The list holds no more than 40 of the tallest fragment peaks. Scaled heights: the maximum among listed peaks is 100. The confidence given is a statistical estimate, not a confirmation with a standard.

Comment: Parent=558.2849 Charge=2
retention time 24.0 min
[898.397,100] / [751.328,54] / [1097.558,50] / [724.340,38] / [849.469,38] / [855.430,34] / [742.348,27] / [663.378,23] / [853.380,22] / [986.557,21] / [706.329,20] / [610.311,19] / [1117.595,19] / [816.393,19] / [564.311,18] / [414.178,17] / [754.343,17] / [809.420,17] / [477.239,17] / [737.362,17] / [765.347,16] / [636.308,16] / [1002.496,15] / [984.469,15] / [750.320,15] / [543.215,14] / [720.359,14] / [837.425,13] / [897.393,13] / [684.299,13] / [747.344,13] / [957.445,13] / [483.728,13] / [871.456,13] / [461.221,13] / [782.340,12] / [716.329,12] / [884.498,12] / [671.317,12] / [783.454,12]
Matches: {"EHFEKAIEL": "high"}
Modifications: none
Calculated mass: 1114.5659 Da
Bond coverage: 8 of 8
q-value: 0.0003
Protein's organism: Homo sapiens
Stretches of unproven order: none
Fragment matches: b3 at 414.178 | b8-H2O(2+) at 483.728 | b4 at 543.215 | b5 at 671.317 | b6-H2O at 724.340 | b6 at 742.348 | b7-H2O at 837.425 | y7 at 849.469 | b7 at 855.430 | b8 at 984.469 | y8 at 986.557

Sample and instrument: The specimen is from Homo sapiens. Pleural effusion cells lysed; HLA class I complexes immunoprecipitated with W6/32 on Protein A resin, eluted with 10% acetic acid, filtered through a 5 kDa cutoff; Evosep One Whisper 20 SPD, timsTOF Pro 2 DDA with iRT peptides. Sample conditions: material: pleural effusion cells; clinical group: epithelioid malignant pleural mesothelioma; extract: HLA class I peptides (W6/32 immunoprecipitation). Measurement was carried out with no protease digestion. Mass spectrometer: Bruker Daltonics timsTOF series.